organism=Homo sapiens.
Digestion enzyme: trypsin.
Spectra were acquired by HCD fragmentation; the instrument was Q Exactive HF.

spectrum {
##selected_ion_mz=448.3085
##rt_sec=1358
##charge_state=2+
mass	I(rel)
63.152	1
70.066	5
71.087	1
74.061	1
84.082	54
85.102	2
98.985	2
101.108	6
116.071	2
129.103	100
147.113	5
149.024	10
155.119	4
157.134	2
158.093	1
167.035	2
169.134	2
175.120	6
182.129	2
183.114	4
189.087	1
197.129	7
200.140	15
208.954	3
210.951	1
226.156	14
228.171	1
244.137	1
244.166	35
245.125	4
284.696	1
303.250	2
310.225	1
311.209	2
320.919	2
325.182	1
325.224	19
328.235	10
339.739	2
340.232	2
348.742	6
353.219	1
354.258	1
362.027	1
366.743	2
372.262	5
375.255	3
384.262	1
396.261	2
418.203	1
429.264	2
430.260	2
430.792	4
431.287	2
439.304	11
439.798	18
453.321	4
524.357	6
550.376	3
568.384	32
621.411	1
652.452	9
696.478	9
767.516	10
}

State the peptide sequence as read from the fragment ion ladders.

The precursor ion (m/z 448.3085, charge 2+) has a neutral mass of 894.602 Da.

y series, read from the C-terminus, beginning at water plus a proton (19.018):
y1 147.113: +128.095 = K
y2 244.166: +97.053 = P
y3 372.262: +128.096 = K
y5 568.384: +196.122 = tentatively P + V, order unknown
y6 696.478: +128.094 = K
y7 767.516: +71.038 = A
What is left from the last y ion to MH+: 128.09 = K

Starting from a proton (1.007), the b series reads from the N-terminus:
b2 200.140: +199.133 = tentatively A + K, order unknown
b3 328.235: +128.095 = K
b5 524.357: +196.122 = tentatively P + V, order unknown
b6 652.452: +128.095 = K
Step from the last b ion to MH+ less water: 225.15 = tentatively K + P, order unknown

So far the sequence reads KAK[gap 196.122]KPK, with masses in place of the unread parts.

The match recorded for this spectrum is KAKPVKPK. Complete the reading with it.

PV weighs 196.121, for the gap of 196.122.
Calculated mass 894.601 Da; observed 894.602 Da.

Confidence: high
Fragment assignments:
ion	m/z
y1-H2O	129.103
K-NH3 immonium	84.082
y2	244.166
y5	568.384
int(KPV)	325.224
precursor-NH3++	439.798
b2	200.140
y2-H2O	226.156
precursor-H2O++	439.304
y7	767.516
b3	328.235
y6	696.478
b6	652.452
int(PV)	197.129
b5	524.357
a1	101.108
y6++	348.742
y1	147.113
y3	372.262
P immonium	70.066
y4-H2O	453.321
b2-NH3	183.114
b7++	375.255
int(PV-CO)	169.134
b2-H2O	182.129
b3-NH3	311.209
y6-NH3++	340.232
b7-NH3++	366.743
int(AKPV)	396.261
y7++	384.262
b3-H2O	310.225
y5++	284.696
int(VK)	228.171